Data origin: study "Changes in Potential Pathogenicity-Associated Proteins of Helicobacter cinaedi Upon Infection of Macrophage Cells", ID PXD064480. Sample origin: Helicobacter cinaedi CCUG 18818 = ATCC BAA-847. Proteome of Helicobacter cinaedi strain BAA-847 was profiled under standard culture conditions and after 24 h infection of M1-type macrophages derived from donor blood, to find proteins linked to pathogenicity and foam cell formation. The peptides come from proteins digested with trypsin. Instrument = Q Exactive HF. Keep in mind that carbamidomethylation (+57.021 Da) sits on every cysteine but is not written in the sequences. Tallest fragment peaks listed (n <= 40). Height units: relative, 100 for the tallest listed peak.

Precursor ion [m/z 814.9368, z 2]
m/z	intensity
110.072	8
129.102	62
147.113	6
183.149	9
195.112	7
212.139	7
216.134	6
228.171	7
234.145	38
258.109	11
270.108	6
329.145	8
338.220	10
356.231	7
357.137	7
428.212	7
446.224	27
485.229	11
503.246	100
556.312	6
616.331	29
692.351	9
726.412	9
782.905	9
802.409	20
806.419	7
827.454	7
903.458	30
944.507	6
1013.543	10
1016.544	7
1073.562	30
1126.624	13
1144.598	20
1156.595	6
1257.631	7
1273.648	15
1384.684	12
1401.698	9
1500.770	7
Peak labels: y1-H2O+ 129.102; y1+ 147.113; y2-H2O+ 216.134; b2+ 228.171; y2+ 234.145; internal-QE 258.109; internal-GPD 270.108; internal-QEA 329.145; b3-H2O+ 338.220; b3+ 356.231; y4-H2O+ 428.212; y4+ 446.224; y5+ 503.246; b5+ 556.312; y6+ 616.331; y13-H2O++ 692.351; b7+ 726.412; y7+ 802.409; prec-NH3++ 806.419; y8+ 903.458; b9+ 1013.543; y9+ 1016.544; y10+ 1073.562; b10+ 1126.624; y11+ 1144.598; y12+ 1273.648; y13-NH3+ 1384.684; y13+ 1401.698; y14+ 1500.770
Top hit: KVQEAGITWIGPDSK
Confidence in the match: secure
Competing matches: none
Modified residues: none | Elemental formula: C73H117N19O23 | Calculated monoisotopic mass: 1627.8570 Da | Bonds covered: 13 of 14 | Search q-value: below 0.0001 | Observed mass: 1627.859 Da | Residues the ladder does not order: P12-D13